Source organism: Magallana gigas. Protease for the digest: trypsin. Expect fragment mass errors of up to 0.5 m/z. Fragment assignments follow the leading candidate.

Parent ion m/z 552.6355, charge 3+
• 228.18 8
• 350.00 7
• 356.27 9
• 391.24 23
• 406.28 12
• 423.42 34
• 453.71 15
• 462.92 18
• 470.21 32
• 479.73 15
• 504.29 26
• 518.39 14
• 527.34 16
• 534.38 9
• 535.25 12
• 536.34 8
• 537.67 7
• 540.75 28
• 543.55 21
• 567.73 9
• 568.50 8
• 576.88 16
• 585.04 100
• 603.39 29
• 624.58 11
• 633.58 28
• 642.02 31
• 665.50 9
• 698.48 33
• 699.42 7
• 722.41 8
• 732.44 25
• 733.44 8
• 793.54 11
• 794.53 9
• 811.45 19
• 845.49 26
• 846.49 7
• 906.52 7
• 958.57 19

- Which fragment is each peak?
  391.24: y3 | 504.29: y4 | 603.39: y5 | 732.44: y6 | 845.49: y7 | 423.42: y7++ | 958.57: y8 | 479.73: y8++ | 585.04: y10++ | 642.02: y11++ | 350.00: b6++ | 811.45: b7 | 406.28: b7++ | 462.92: b8++ | 576.88: b10++ | 633.58: b11++ | 356.27: b3-H2O | 470.21: b4-H2O | 906.52: b8-H2O | 518.39: b9-H2O++ | 624.58: b11-H2O++ | 527.34: b9++ or y9-H2O++ | 733.44: y6 M+1 | 846.49: y7 M+1

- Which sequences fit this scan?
  EMLNPLIIEVIEDK
Confidence: 0.99